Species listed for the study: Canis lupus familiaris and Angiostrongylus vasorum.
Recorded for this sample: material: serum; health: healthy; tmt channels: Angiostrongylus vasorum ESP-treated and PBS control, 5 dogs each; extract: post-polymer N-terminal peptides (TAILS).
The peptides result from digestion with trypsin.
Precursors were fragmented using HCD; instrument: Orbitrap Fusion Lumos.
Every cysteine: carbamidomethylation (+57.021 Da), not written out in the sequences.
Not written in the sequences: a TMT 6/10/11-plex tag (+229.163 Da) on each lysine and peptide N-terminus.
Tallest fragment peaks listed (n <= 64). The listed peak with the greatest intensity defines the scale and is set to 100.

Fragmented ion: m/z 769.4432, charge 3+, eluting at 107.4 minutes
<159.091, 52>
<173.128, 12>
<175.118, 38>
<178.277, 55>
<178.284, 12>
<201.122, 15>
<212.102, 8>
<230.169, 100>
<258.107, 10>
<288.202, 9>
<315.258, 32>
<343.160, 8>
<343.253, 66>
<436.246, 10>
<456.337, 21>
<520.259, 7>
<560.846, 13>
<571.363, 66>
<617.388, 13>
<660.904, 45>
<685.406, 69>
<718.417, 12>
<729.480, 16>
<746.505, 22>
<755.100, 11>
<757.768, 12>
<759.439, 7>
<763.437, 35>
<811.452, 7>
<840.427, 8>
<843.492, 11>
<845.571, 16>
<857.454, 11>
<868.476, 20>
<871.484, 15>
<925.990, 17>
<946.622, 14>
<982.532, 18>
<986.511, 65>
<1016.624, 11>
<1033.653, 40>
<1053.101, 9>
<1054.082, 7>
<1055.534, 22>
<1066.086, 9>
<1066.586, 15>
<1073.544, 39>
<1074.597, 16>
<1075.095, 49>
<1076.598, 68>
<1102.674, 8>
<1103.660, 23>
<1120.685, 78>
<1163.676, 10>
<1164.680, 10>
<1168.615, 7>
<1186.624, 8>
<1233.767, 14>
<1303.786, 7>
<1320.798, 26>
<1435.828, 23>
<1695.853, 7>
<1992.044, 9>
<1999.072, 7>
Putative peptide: LLDNWDSLSSTVTKLR, 0.99
Bond coverage: 14 of 15 | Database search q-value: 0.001 | Order not shown by the fragments: T13-K14
Labelled peaks: 159.091 -> immonium W, 173.128 -> SL-CO internal, 175.118 -> y1, 201.122 -> SL internal, 230.169 -> cleaved tag, 288.202 -> y2, 315.258 -> a1, 343.160 -> LDN internal, 343.253 -> b1, 456.337 -> b2, 560.846 -> y8 2+, 571.363 -> b3, 617.388 -> y9 2+, 660.904 -> y10 2+, 685.406 -> b4, 718.417 -> y11 2+, 729.480 -> y4-NH3, 746.505 -> y4, 763.437 -> parent-H2O 3+, 811.452 -> y12 2+, 843.492 -> a5, 845.571 -> y5, 868.476 -> y13 2+, 871.484 -> b5, 925.990 -> y14 2+, 946.622 -> y6, 982.532 -> y15 2+, 986.511 -> b6, 1016.624 -> y7-NH3, 1033.653 -> y7, 1055.534 -> b7-H2O, 1073.544 -> b7, 1102.674 -> y8-H2O, 1103.660 -> y8-NH3, 1120.685 -> y8, 1168.615 -> b8-H2O, 1186.624 -> b8, 1233.767 -> y9, 1320.798 -> y10, 1435.828 -> y11